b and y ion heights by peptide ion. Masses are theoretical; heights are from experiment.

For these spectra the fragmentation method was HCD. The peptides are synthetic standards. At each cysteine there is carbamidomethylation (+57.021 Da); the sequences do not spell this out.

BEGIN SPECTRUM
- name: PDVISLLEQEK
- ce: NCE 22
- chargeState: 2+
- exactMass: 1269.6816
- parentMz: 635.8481
Mass,intensity,label
1173.64,0.140,y10
1124.58,0.050,b10
1058.61,0.320,y9
995.54,0.020,b9
959.54,0.540,y8
867.48,0.050,b8
846.46,1.000,y7
759.42,0.210,y6
738.44,0.120,b7
646.34,0.350,y5
625.36,0.120,b6
533.26,0.240,y4
512.27,0.110,b5
425.24,0.420,b4
404.21,0.090,y3
312.16,0.650,b3
276.16,0.040,y2
213.09,0.370,b2
147.11,0.040,y1
END SPECTRUM

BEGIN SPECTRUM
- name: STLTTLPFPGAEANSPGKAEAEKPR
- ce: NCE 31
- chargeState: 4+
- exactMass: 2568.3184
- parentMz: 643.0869
Mass,intensity,label
1354.71,0.010,y13
1283.67,0.020,y12
1169.63,0.020,y11
1082.60,0.080,y10
1033.54,0.010,y20(2+)
985.54,0.010,y9
976.99,0.230,y19(2+)
928.47,0.080,y18(2+)
854.93,1.000,y17(2+)
806.41,0.190,y16(2+)
800.43,0.070,y7
777.90,0.070,y15(2+)
742.38,0.070,y14(2+)
729.39,0.030,y6
689.36,0.080,y20(3+)
677.86,0.090,y13(2+)
651.67,0.120,y19(3+)
642.34,0.060,y12(2+)
619.31,0.070,y18(3+)
617.35,0.030,b6
600.35,0.060,y5
585.32,0.040,y11(2+)
570.29,0.720,y17(3+)
541.80,0.090,y10(2+)
529.31,0.010,y4
504.27,0.010,b5
403.22,0.040,b4
400.27,0.040,y3
302.17,0.020,b3
272.17,0.030,y2
189.09,0.070,b2
END SPECTRUM

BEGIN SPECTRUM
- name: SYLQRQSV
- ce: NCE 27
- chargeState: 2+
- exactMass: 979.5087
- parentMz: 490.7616
Mass,intensity,label
863.44,0.050,b7
776.40,0.100,b6
730.42,1.000,y6
648.35,0.060,b5
617.34,0.480,y5
489.28,0.180,y4
447.25,0.040,y7(2+)
432.22,0.070,b7(2+)
365.71,0.170,y6(2+)
364.19,0.070,b3
251.10,0.430,b2
205.12,0.170,y2
118.09,0.100,y1
END SPECTRUM

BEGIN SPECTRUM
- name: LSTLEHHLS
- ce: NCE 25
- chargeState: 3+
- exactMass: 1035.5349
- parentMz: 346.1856
Mass,intensity,label
836.43,0.020,y7
818.42,0.020,b7
735.38,0.290,y6
681.36,0.010,b6
622.29,0.270,y5
493.25,0.220,y4
462.23,1.000,y8(2+)
418.72,0.440,y7(2+)
409.71,0.250,b7(2+)
368.19,0.320,y6(2+)
356.19,0.230,y3
311.65,0.020,y5(2+)
302.17,0.030,b3
247.13,0.020,y4(2+)
219.13,0.100,y2
201.12,0.080,b2
110.07,0.070,immonium H
106.05,0.050,y1
END SPECTRUM

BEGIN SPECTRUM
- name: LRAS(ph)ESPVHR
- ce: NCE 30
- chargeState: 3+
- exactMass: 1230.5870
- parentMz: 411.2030
Mass,intensity,label
724.30,0.090,b6
637.27,0.050,b5
595.33,0.060,y5
559.76,0.010,y9(2+)
508.30,1.000,y4
411.25,0.530,y3
362.69,0.010,y6(2+)
341.23,0.030,b3
312.18,0.590,y2
298.17,0.140,y5(2+)
270.19,0.070,b2
254.65,0.630,y4(2+)
175.12,0.230,y1
156.59,0.050,y2(2+)
END SPECTRUM

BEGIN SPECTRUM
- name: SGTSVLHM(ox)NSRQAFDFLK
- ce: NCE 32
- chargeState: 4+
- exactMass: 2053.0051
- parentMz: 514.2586
Mass,intensity,label
904.96,0.100,y15(2+)
861.44,0.140,y14(2+)
824.38,0.130,b15(2+)
811.91,0.680,y13(2+)
766.87,0.040,b14(2+)
755.37,1.000,y12(2+)
686.84,0.600,y11(2+)
669.36,0.090,y5
656.33,0.450,y17(3+)
637.32,0.420,y16(3+)
613.32,0.560,y10(2+)
603.64,0.820,y15(3+)
593.79,0.040,b11(2+)
574.63,0.270,y14(3+)
556.30,0.040,y9(2+)
541.61,0.610,y13(3+)
522.29,0.130,y4
503.91,0.520,y12(3+)
407.27,0.590,y3
396.19,0.050,b11(3+)
260.20,0.270,y2
246.11,0.170,b3
147.11,1.000,y1
145.06,0.640,b2
END SPECTRUM

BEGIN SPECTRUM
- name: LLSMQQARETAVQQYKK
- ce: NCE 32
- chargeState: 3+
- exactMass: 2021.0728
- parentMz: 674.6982
Mass,intensity,label
965.54,0.010,y8
955.00,0.130,y16(2+)
898.46,1.000,y15(2+)
874.44,0.010,b15(2+)
864.49,0.020,y7
854.94,0.120,y14(2+)
793.46,0.020,y6
789.42,0.120,y13(2+)
725.39,0.060,y12(2+)
694.39,0.030,y5
661.36,0.030,y11(2+)
625.85,0.010,y10(2+)
566.33,0.020,y4
438.27,0.040,y3
314.21,0.040,b3
275.21,0.050,y2
227.18,0.160,b2
147.11,0.060,y1
END SPECTRUM